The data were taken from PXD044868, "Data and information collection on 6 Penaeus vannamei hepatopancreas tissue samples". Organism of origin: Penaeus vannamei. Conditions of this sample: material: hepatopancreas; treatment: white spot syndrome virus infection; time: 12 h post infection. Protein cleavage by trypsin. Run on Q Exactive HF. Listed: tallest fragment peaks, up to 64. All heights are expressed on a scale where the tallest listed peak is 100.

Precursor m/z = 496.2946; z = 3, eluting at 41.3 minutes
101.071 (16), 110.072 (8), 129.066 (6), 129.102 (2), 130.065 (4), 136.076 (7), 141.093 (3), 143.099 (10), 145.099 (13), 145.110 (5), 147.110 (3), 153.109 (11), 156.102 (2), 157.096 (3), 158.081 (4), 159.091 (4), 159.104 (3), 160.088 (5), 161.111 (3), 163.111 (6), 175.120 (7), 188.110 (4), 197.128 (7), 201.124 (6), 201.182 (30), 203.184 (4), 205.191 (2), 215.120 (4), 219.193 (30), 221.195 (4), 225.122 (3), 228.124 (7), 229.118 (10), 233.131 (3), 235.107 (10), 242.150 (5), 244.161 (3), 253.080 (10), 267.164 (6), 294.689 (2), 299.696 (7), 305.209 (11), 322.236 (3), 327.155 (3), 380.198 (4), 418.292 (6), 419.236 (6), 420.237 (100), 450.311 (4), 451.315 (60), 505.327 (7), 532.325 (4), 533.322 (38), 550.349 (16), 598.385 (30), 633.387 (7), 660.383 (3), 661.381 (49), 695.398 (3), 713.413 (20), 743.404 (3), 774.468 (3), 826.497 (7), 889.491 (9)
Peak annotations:
ion	m/z
y1	451.315
y2	598.385
y2²⁺	299.696
y3	713.413
y4	826.497
b1	420.237
b2	533.322
b3	661.381
b4	774.468
b5	889.491
y3-H2O	695.398
a2	505.327
a3	633.387
internal LD-CO	201.124
internal LD	229.118
internal LQ	242.150
imm Q	101.071
Best candidate: (itraq8)-DLQLDFK(itraq8)
Estimated probability: 99%
Also possible: none close
Modified residues: an iTRAQ 8-plex tag on the N-terminus and an iTRAQ 8-plex tag on K7
Precursor error: -2.2 ppm
Bonds covered: 6 of 6
Protein: Laminin subunit alpha (C7M84_002668, A0A423TQC0)
Location: 2730-2736
Cleavage: one end was not made by the enzyme
Order taken from the database: none